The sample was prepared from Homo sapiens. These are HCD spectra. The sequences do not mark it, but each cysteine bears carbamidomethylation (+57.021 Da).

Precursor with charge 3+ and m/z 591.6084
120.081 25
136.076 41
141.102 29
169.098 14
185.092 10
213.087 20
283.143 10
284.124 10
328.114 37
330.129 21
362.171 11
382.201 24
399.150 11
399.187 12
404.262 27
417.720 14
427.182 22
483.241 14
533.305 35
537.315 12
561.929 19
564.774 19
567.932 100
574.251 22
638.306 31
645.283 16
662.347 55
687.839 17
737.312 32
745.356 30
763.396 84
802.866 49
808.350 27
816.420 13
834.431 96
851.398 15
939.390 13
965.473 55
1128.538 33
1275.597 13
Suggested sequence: APDDVFYMATEETRK
Estimated probability: 99%
Modifications: none; Chemical formula: C77H117N19O27S; Precursor error: -3.0 ppm; Intensity explained: 95%; Cleavages seen: 12 of 14; Protein: Metastasis-associated protein MTA1 (MTA1, Q13330); Protein positions: 653-667; Protein's organism: Homo sapiens; Residues whose order the peaks leave open: T13-K15
Fragment ions:
| m/z | ion |
|---|---|
| 567.932 | y14^3 |
| 834.431 | y7 |
| 763.396 | y6 |
| 662.347 | y5 |
| 965.473 | y8 |
| 802.866 | y13^2 |
| 136.076 | Y immonium |
| 328.114 | internal PDD |
| 533.305 | y4 |
| 1128.538 | y9 |
| 737.312 | internal PDDVFY |
| 638.306 | y10^2 |
| 745.356 | y12^2 |
| 141.102 | a2 |
| 404.262 | y3 |
| 808.350 | b7 |
| 120.081 | F immonium |
| 382.201 | y6^2 |
| 574.251 | internal PDDVF |
| 427.182 | internal PDDV |
| 330.129 | internal DDV |
| 213.087 | internal PD |
| 564.774 | y9^2 |
| 687.839 | y11^2 |
| 645.283 | b6 |
| 851.398 | y14^2 |
| 417.720 | y7^2 |
| 483.241 | y8^2 |
| 169.098 | b2 |
| 1275.597 | y10 |
| 816.420 | y7-18 |
| 939.390 | b8 |
| 362.171 | internal DVF |
| 399.150 | b4 |
| 284.124 | b3 |
| 185.092 | internal PD-28 |